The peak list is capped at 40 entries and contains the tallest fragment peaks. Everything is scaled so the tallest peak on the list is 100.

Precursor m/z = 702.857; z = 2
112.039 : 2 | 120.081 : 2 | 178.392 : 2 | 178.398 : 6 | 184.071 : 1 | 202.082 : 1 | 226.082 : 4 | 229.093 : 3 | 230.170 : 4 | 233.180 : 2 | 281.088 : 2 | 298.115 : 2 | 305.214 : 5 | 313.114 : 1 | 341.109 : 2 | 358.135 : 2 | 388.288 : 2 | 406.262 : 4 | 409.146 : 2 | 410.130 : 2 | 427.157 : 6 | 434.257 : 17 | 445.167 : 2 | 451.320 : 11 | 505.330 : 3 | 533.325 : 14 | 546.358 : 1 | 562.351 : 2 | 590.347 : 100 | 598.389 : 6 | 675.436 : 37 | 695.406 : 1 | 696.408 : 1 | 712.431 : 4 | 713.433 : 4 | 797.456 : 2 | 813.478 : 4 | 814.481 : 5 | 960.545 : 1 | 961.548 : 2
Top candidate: (ac)-SNNSFTNFK(tmtpro)
ID confidence: confident, 99%
Molecular formula: C56[13C]7H94N14[15N]2O20
Calculated monoisotopic mass: 1403.7006 Da
Matched intensity: 18%
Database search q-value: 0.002
Protein's organism: Saccharomyces cerevisiae
Precursor neutral mass: 1403.699 Da
Stretches of unproven order: S1-N3
Labelled peaks: 451.320 is y1 | 427.157 is b4-H2O | 598.389 is y2 | 305.214 is tag ion | 813.478 is y4 | 712.431 is y3 | 226.082 is b2-H2O | 445.167 is b4 | 358.135 is b3 | 120.081 is immonium F | 341.109 is b3-NH3 | 960.545 is y5 | 695.406 is y3-NH3

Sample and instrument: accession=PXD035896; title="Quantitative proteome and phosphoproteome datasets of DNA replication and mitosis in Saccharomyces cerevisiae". Organism: Saccharomyces cerevisiae. Cells harvested by centrifugation, rinsed with 20% TCA, digested, TMT-labelled and multiplexed; proteome and phosphopeptide-enriched fractions analysed on Orbitrap Fusion Lumos and Orbitrap Eclipse. Sample conditions: strain: W303; material: cells; genotype: wild type; medium: YEPD (yeast extract, peptone, glucose); method: TMT isobaric labelling. Digestion: trypsin. Fragment ions were generated by HCD.